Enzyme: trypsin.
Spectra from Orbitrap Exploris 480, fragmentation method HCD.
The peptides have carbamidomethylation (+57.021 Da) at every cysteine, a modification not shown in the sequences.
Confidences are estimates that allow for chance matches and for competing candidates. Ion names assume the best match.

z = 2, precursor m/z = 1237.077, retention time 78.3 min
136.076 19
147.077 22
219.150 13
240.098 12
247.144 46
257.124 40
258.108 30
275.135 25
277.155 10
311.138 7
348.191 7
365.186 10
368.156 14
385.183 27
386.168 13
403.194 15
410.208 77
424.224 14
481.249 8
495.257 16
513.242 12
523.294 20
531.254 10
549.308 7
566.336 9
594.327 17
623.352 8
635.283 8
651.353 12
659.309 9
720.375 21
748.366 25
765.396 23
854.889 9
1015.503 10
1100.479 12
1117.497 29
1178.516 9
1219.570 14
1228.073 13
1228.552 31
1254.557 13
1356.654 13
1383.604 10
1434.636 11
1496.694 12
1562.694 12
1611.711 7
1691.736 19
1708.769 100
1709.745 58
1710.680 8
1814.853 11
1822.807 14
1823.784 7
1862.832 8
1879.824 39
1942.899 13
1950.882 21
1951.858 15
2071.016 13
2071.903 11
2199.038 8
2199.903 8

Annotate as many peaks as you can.
1708.77 [y14], 410.21 [b3], 247.14 [b2], 257.12 [y2-H2O], 1879.82 [y16], 1228.55 [precursor-NH3++], 258.11 [y2-NH3], 1117.50 [y9], 385.18 [y3-H2O], 275.14 [y2], 748.37 [b7-NH3], 765.40 [b7], 147.08 [y1], 1950.88 [y17], 523.29 [b4], 1691.74 [y14-NH3], 136.08 [immonium Y], 594.33 [b5], 403.19 [y3], 424.22 [FYL internal], 1822.81 [y15], 1942.90 [b17], 1356.65 [b12], 219.15 [a2], 1228.07 [precursor-H2O++], 386.17 [y3-NH3], 1254.56 [y10], 651.35 [b6], 1496.69 [y12], 1100.48 [y9-NH3], 513.24 [y4-H2O], 1814.85 [b16], 277.16 [YL internal], 531.25 [y4], 1383.60 [y11], 659.31 [y5], 566.34 [a5], 854.89 [y14++], 2199.04 [b19], 1862.83 [y16-NH3], 311.14 [FY internal], 1611.71 [y13], 348.19 [YLA internal]

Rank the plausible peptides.
VFYLAGNPDIEHPETMQQQQQ (99%)